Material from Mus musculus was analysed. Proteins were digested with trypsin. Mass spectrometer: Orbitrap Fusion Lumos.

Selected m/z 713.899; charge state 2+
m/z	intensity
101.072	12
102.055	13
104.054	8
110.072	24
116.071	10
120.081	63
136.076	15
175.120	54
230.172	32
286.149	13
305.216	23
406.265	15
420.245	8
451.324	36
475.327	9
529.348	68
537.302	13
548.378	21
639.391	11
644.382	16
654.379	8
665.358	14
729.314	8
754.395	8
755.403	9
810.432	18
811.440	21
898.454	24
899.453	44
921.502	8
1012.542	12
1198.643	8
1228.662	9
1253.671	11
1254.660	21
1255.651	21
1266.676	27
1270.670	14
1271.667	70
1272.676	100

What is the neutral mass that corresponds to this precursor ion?
By the relation M = (m/z − 1.00728) × 2, M is 1425.783 Da.

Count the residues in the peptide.
9 amino acid residues.

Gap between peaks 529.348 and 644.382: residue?
With a residue mass of 115.027, aspartate (D) matches the gap of 115.034.

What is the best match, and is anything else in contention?
(tmtpro)-TTFEDLIQR - near certain, 99%

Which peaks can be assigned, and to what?
- y1, 175.12
- y4, 529.35
- y5, 644.38
- b1, 406.27
- b3, 654.38
- b5, 898.45
- y2-NH3, 286.15
- y6-H2O, 755.40
- immonium Q, 101.07
- immonium E, 102.06
- immonium F, 120.08
- tag ion, 305.22

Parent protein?
Protein transport protein Sec31A (Sec31a, Q3UPL0), residues 1131 to 1139.

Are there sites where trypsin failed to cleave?
No missed sites.

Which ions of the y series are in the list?
y1, y4 and y5.

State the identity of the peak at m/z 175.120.
m/z 175.120, ion y1, the last residue (R), charge 1+.